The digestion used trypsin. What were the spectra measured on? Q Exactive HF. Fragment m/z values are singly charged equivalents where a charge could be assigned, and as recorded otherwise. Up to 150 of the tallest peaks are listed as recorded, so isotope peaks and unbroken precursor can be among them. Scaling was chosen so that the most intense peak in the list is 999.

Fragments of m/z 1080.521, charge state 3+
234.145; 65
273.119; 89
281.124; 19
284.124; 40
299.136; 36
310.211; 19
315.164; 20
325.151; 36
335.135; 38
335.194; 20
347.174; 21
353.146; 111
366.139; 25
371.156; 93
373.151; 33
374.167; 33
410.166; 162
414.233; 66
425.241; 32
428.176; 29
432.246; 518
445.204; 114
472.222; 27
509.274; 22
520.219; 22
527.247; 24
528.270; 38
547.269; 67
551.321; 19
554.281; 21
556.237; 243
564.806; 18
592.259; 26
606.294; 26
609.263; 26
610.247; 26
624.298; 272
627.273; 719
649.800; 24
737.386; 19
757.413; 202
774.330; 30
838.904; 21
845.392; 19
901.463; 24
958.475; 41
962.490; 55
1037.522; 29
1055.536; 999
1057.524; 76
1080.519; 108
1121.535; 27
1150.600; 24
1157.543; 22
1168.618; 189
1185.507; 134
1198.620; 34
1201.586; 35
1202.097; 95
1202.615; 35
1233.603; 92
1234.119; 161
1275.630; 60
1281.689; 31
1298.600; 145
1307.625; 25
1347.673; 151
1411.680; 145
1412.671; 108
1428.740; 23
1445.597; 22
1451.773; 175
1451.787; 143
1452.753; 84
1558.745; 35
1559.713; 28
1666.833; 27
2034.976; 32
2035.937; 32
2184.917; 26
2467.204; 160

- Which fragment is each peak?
  234.145	y2
273.119	internal SGQ
284.124	b3
299.136	internal PGGS
335.194	y3
347.174	internal QAF
353.146	b4-H2O
371.156	b4
373.151	internal PQM(+15.99)
374.167	internal TSGQ
410.166	b5-H2O
414.233	y4-H2O
428.176	b5
432.246	y4
472.222	internal PQM(+15.99)V
509.274	internal PGGSPL
520.219	internal FPQM(+15.99)
528.270	y11++
547.269	y5
556.237	b6
609.263	b7-H2O
610.247	b7-NH3
627.273	b7
757.413	y7
774.330	b8
901.463	y9
958.475	y10
1037.522	y11-H2O
1055.536	y11
1080.519	parent+++
1150.600	y12-H2O
1168.618	y12
1233.603	y22++
1281.689	y13

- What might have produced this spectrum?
  (-17.03)-QATSGQAFPQM(+15.99)VFDHWQILPGGSPLDPTSK
Confidence: almost certain

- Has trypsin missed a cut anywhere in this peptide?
  There are none.

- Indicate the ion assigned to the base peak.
  At m/z 1055.536: y11, corresponding to the last 11 residues (PGGSPLDPTSK), charge 1+.

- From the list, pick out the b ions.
  b3, b4, b5, b6, b7 and b8.

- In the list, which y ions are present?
  y2, y3, y4, y5, y7, y9, y10, y11, y12, y13 and y22.